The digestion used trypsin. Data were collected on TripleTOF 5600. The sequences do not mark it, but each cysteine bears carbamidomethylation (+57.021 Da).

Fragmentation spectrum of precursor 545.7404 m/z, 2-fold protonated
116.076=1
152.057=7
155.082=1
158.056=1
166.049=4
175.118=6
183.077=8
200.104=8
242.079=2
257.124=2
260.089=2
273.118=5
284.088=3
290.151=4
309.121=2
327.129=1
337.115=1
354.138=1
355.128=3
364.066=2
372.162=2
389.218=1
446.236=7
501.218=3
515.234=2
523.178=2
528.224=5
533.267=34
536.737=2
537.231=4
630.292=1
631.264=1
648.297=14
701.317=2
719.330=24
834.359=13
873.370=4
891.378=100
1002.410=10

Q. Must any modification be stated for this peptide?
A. Nope.

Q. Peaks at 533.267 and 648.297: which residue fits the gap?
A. Observed difference: 115.030. Matching residue: aspartate (D). Residue mass: 115.027.

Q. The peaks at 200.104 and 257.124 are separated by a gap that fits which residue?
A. Gap of 57.020 observed, consistent with residue mass 57.021 for glycine (G).

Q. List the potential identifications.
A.
  AQGDADSGVDR (secure, 99%)

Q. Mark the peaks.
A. y9 (891.378), y5 (533.267), y7 (719.330), y6 (648.297), y8 (834.359), y10-17 (1002.410), b2 (200.104), b2-17 (183.077), y4 (446.236), y1 (175.118), y2-17 (273.118), y2 (290.151), precursor-17^2 (537.231), y9-18 (873.370), b4-17 (355.128), y10-18^2 (501.218), b3 (257.124), internal DSG-18 (242.079), precursor-18^2 (536.737), y7-18 (701.317), internal DSG (260.089), y6-17 (631.264), y3 (389.218), b4-18 (354.138), y6-18 (630.292)

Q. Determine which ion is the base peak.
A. Assignment for m/z 891.378: y9, i.e. the last 9 residues (GDADSGVDR), charge 1+.

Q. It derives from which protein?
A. Small ribosomal subunit protein eS21z (RPS21B, Q9M337), residues 60 to 70 (shared; other genes: 3).

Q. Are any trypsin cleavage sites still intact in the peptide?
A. Missed sites: 0.